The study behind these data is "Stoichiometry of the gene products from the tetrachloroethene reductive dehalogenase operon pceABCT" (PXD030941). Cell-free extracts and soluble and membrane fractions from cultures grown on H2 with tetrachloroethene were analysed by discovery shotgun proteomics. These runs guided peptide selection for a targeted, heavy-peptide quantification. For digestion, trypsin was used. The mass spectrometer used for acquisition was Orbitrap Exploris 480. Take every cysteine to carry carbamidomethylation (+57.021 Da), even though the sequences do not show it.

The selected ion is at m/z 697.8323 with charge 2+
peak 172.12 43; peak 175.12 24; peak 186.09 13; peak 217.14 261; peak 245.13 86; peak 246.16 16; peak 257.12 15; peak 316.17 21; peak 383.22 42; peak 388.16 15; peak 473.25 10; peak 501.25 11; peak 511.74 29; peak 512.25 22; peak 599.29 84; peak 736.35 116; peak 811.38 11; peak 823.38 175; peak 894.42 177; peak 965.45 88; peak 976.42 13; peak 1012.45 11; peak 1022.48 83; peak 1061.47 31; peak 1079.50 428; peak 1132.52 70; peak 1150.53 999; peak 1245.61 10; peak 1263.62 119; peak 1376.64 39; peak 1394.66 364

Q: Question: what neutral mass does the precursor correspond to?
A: M = (m/z − 1.00728) × 2 = 1393.650 Da.

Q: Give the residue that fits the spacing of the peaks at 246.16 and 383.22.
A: Here the gap is 137.06, a match for histidine (H) with its residue mass of 137.06.

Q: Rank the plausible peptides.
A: MIAGGAASHSEHAR (0.99)

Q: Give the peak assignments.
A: 175.12 = y1; 186.09 = int AGG; 217.14 = a2; 245.13 = b2; 246.16 = y2; 257.12 = int AGGA; 316.17 = b3; 383.22 = y3; 473.25 = a6; 501.25 = b6; 511.74 = y10(2+); 512.25 = y4; 599.29 = y5; 736.35 = y6; 823.38 = y7; 894.42 = y8; 965.45 = y9; 1012.45 = b11; 1022.48 = y10; 1079.50 = y11; 1132.52 = y12-18; 1150.53 = y12; 1245.61 = y13-18; 1263.62 = y13; 1394.66 = p

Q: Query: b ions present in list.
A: b2, b3, b6 and b11.

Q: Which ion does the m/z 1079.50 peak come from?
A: The m/z 1079.50 peak is y11, meaning the last 11 residues (GGAASHSEHAR), charge 1+.

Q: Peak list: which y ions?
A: y1, y2, y3, y4, y5, y6, y7, y8, y9, y10, y11, y12 and y13.